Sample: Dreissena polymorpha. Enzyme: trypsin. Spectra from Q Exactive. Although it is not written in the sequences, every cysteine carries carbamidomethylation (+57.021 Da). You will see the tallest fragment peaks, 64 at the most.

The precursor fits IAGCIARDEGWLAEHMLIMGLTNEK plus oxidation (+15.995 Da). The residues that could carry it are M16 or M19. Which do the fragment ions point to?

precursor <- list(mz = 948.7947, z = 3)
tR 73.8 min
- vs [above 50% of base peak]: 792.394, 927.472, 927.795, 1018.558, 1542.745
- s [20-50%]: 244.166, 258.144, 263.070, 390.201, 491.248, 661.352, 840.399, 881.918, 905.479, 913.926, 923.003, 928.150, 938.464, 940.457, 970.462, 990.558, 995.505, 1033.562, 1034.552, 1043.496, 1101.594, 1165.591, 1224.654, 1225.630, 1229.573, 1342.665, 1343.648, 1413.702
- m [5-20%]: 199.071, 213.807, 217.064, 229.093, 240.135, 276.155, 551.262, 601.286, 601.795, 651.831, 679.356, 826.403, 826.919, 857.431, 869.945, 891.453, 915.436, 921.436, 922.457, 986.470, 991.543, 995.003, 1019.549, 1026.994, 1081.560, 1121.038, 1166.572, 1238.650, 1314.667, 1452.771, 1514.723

The modification is placed on M16, which gives IAGCIARDEGWLAEHM[Oxidation]LIMGLTNEK. The evidence from y7 at 792.394, y8 at 905.479 and y9 at 1018.558 fits M16 and not M19.

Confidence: 0.90
Matched peaks:
258.144 → y2-H2O
276.155 → y2
390.201 → y3
491.248 → y4
651.831 → y11++
661.352 → y6
792.394 → y7
840.399 → b15++
857.431 → b8
905.479 → y8
913.926 → b16++
921.436 → y16-NH3++
927.472 → parent-CH4SO+++
970.462 → b17++
986.470 → b9
1018.558 → y9
1026.994 → b18++
1043.496 → b10
1101.594 → y10-CH4SO
1121.038 → b20++
1165.591 → y10
1229.573 → b11
1238.650 → y11-CH4SO
1314.667 → a12
1342.665 → b12
1413.702 → b13
1542.745 → b14